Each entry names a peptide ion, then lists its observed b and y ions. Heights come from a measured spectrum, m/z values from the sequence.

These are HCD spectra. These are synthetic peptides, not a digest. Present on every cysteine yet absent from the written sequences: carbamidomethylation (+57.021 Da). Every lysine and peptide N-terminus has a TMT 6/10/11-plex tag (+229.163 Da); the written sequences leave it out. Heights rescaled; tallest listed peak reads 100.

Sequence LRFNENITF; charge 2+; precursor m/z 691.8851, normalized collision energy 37
166.086	15	y1
267.134	17	y2
343.254	3	b1
380.737	4	b4²⁺
445.258	27	b5²⁺
499.355	7	b2
502.280	100	b6²⁺
558.822	18	b7²⁺
609.346	14	b8²⁺
646.424	2	b3
760.467	5	b4
889.509	14	b5
1003.552	62	b6
1040.516	2	y8
1116.636	6	b7
1217.684	2	b8

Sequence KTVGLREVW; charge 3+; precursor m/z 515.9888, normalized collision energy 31
205.097	100	y1
294.218	60	b1²⁺
304.166	20	y2
344.742	45	b2²⁺
394.276	60	b3²⁺
422.786	40	b4²⁺
479.328	55	b5²⁺
557.379	15	b6²⁺
621.900	20	b7²⁺
671.435	30	b8²⁺
759.415	95	y6
858.483	45	y7
959.531	70	y8

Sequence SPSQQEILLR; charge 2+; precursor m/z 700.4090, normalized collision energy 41
175.119	100	y1
288.203	18	y2
317.202	59	b1
401.287	14	y3
414.255	1	b2
501.287	26	b3
514.371	34	y4
629.346	41	b4
643.414	9	y5
757.404	30	b5
771.472	9	y6
886.447	76	b6
899.531	5	y7
986.563	15	y8
999.531	22	b7
1083.616	55	y9
1112.615	8	b8

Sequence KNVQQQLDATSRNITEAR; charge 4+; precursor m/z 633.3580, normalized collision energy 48
175.119	84	y1
246.156	100	y2
294.218	16	b1²⁺
351.239	41	b2²⁺
375.199	6	y3
400.773	31	b3²⁺
464.803	39	b4²⁺
476.246	16	y4
528.832	20	b5²⁺
559.799	14	y10²⁺
587.428	9	b1
589.330	9	y5
592.861	14	b6²⁺
701.471	10	b2
703.373	13	y6
706.917	7	b8²⁺
800.539	4	b3
928.598	3	b4

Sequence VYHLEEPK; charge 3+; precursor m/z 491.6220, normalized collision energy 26
237.168	20	y2²⁺
301.689	4	y3²⁺
315.184	53	b3²⁺
329.239	2	b1
371.726	31	b4²⁺
376.276	13	y1
422.753	7	y5²⁺
436.247	66	b5²⁺
473.328	100	y2
491.282	96	y6²⁺
492.302	74	b2
500.769	80	b6²⁺
549.295	1	b7²⁺
602.371	28	y3
629.361	48	b3
731.414	36	y4
742.445	4	b4
844.498	5	y5
871.488	3	b5
1000.530	6	b6

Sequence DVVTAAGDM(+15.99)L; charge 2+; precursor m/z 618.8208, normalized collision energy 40
132.102	4	y1
279.137	27	y2
345.197	68	b1
444.266	90	b2
543.334	100	b3
644.382	100	b4
715.419	95	b5
786.456	28	b6
843.477	10	b7
958.504	40	b8

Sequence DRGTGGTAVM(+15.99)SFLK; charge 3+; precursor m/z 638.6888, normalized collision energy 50
251.153	6	b2²⁺
330.187	3	b4²⁺
345.197	23	b1
358.698	2	b5²⁺
376.276	100	y1
387.209	12	b6²⁺
437.733	35	b7²⁺
473.251	36	b8²⁺
489.360	46	y2
501.298	8	b2
522.785	8	b9²⁺
636.428	20	y3
716.389	5	b5
723.460	15	y4
773.410	12	b6
874.458	23	b7
945.495	19	b8
1044.564	5	b9

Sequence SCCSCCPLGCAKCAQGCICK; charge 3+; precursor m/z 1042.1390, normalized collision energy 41
317.202	36	b1
376.276	47	y1
477.233	39	b2
536.306	72	y2
637.264	38	b3
649.390	25	y3
724.296	38	b4
809.421	25	y4
827.436	8	y10²⁺
866.443	72	y5
884.326	49	b5
907.451	8	y11²⁺
935.962	12	y12²⁺
950.424	26	b12²⁺
994.501	33	y6
1041.030	19	y14²⁺
1044.357	100	b6
1065.538	31	y7
1129.987	9	b15²⁺
1225.569	41	y8
1254.494	34	b8
1311.515	19	b9
1471.546	14	b10
1542.583	11	b11